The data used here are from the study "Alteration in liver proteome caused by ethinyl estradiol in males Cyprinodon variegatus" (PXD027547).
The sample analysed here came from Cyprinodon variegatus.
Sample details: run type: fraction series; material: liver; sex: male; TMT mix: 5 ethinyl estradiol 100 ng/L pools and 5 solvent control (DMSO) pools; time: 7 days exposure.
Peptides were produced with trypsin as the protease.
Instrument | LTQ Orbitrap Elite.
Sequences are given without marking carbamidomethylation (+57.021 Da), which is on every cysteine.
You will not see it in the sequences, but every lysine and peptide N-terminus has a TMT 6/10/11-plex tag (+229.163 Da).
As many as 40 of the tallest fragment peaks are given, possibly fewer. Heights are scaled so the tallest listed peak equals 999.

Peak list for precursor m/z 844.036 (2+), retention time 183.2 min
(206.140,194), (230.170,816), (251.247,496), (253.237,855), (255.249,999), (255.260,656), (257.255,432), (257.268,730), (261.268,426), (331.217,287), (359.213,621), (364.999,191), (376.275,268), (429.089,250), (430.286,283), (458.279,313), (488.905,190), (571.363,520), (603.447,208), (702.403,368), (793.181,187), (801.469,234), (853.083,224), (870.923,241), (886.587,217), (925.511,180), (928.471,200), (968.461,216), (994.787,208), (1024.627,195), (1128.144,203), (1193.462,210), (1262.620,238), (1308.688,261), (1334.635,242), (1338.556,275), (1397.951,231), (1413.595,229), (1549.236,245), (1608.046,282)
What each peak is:
230.170 → whole tag
331.217 → a1
359.213 → b1
376.275 → y1
430.286 → a2
458.279 → b2
571.363 → b3
702.403 → b4
801.469 → b5
886.587 → y6
Proposed sequence: EVLMVVGQLLK, probability 99%
Modifications: only the fixed ones
Molecular formula: C72[13C]8H141N15[15N]2O19S
Explained intensity: 29%
Bond coverage: 6 of 10
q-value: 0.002
Source protein: Prosaposin (A0A3Q2CDA2)
Taxon: Cyprinodon variegatus
Precursor neutral mass: 1686.057 Da
Order not shown by the fragments: V6-L10